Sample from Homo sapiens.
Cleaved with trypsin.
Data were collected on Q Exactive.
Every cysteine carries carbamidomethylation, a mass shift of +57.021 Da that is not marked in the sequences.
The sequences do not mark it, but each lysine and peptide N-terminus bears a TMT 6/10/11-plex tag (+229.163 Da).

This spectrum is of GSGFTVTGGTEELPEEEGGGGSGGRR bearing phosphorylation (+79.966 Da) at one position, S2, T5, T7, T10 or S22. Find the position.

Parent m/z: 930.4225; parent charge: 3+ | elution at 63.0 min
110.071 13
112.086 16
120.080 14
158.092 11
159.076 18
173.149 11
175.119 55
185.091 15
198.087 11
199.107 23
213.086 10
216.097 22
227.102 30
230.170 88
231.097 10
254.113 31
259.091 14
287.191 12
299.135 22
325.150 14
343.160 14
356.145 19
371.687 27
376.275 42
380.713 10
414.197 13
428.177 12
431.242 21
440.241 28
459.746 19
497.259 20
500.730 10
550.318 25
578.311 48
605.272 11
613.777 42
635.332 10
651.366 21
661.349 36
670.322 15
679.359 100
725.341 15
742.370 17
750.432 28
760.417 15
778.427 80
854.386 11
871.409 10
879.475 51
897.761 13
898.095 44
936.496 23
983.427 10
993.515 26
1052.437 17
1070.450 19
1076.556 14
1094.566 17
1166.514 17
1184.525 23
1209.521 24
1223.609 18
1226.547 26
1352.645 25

The modification lies on S22, hence GSGFTVTGGTEELPEEEGGGGS[Phospho]GGRR. Ion evidence (b10+ at 1094.566, b11+ at 1223.609 and b12+ at 1352.645) fits S22, not T10. Take b7+ at 879.475, b9+ at 993.515 and b12+ at 1352.645: this evidence fits S22 and not T7. Putting the modification on S22 matches b5+ at 679.359, b6+ at 778.427 and b7+ at 879.475; putting it on T5 does not.

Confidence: 99%
Ion assignments:
ion	m/z
y1+	175.119
b1+	287.191
b3+	431.242
b4+	578.311
b5+	679.359
b6+	778.427
b7+	879.475
b8+	936.496
b9+	993.515
b10+	1094.566
b11+	1223.609
b12+	1352.645
y1-NH3+	158.092
y9-H3PO4+	742.370
y9-H3PO4++	371.687
y10-H3PO4+	871.409
y11-H3PO4++	500.730
y13-H3PO4+	1226.547
y13-H3PO4++	613.777
y14-H3PO4++	670.322
b5-H2O+	661.349
b6-H2O+	760.417
b10-H2O+	1076.556
a4+	550.318
a5+	651.366
a6+	750.432
prec-H3PO4+++	897.761
int. TG	159.076
int. TGG-H2O	198.087
int. PE-CO	199.107
int. TE-H2O	213.086
int. TGG	216.097
int. PE	227.102
int. TE	231.097
int. EE	259.091
int. PEE	356.145
immonium R-NH3	112.086
immonium F	120.080
tag ion	230.170